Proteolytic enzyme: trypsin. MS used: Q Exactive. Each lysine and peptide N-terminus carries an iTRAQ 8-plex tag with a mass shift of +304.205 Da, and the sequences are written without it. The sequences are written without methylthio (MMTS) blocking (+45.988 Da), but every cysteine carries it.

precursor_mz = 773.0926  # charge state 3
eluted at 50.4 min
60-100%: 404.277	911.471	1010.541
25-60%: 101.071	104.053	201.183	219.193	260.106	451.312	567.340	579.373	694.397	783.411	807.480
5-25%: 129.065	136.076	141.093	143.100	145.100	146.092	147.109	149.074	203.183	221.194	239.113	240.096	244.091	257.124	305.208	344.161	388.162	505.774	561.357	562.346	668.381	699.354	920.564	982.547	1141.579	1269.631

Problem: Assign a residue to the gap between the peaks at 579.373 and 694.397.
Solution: A gap of 115.024 fits aspartate (D), residue mass 115.027.

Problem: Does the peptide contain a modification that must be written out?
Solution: The answer is no.

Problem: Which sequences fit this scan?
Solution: VYTDQVMQQLLDQK - 0.99

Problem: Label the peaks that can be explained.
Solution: {"y_1": 451.31, "y_2": 579.37, "y_3": 694.40, "y_4": 807.48, "y_5": 920.56, "b_1": 404.28, "b_2": 567.34, "b_3": 668.38, "b_4": 783.41, "b_5": 911.47, "b_6": 1010.54, "b_7": 1141.58, "b_8": 1269.63, "y_2-H2O": 561.36, "y_2-NH3": 562.35, "a_6": 982.55, "int DQ": 244.09, "int QQ": 257.12, "int MQ": 260.11, "int MQQ": 388.16, "immonium Q": 101.07, "immonium M": 104.05, "immonium Y": 136.08, "whole tag": 305.21}

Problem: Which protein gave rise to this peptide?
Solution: Endoplasmic reticulum resident protein 44 (ERP44, A0A0V1FN99), residues 300 to 313.

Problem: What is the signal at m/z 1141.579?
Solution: The annotation at m/z 1141.579 is b_7, which stands for the first 7 residues (VYTDQVM), charge 1+.

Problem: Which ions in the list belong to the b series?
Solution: b1, b2, b3, b4, b5, b6, b7 and b8.